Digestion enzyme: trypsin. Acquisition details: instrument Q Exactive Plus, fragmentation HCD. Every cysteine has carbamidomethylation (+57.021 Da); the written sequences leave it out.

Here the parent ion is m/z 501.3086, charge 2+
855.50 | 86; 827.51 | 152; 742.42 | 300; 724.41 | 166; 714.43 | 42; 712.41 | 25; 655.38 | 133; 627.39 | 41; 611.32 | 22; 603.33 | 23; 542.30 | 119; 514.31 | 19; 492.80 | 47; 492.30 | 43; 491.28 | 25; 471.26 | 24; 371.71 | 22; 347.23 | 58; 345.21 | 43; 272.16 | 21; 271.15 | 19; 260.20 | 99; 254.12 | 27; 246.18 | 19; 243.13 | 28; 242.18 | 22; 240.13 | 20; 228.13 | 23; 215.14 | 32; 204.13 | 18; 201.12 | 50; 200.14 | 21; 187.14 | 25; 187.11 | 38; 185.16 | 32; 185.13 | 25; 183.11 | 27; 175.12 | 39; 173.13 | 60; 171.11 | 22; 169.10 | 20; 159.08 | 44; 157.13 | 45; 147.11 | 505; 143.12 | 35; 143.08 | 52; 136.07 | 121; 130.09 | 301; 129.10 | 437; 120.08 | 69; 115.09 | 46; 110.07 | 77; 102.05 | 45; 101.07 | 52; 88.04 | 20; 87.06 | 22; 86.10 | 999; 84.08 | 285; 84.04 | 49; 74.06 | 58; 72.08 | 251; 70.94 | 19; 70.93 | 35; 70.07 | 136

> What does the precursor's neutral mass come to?
1000.603 Da, the result of (m/z minus 1.00728) times 2.

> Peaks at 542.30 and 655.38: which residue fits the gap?
Between the peaks lies a gap of 113.08, matching leucine or isoleucine (L/I), for which the residue mass is 113.08.

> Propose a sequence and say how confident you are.
NRSIALSIK
Assignment confidence: confident, 99%
Not ruled out: none in contention

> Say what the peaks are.
147.11  y1
260.20  y2
347.23  y3
271.15  b2
471.26  b4
542.30  b5
655.38  b6
742.42  b7
371.71  b7++
855.50  b8
129.10  y1-H2O
130.09  y1-NH3
242.18  y2-H2O
714.43  y7-NH3
254.12  b2-NH3
724.41  b7-H2O
87.06  a1
514.31  a5
627.39  a6
827.51  a8
492.30  prec-H2O++
492.80  prec-NH3++
157.13  IA-CO internal
173.13  SI-CO internal
183.11  SI-H2O internal
185.13  IA internal
201.12  SI internal
272.16  SIA internal
84.08  immonium K-NH3
86.10  immonium L/I

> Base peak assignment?
You are looking at immonium L/I at m/z 86.10, which corresponds to the immonium ion of leucine or isoleucine.

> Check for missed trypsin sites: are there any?
Missed sites: 1, after R2.

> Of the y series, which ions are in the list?
y1, y2 and y3.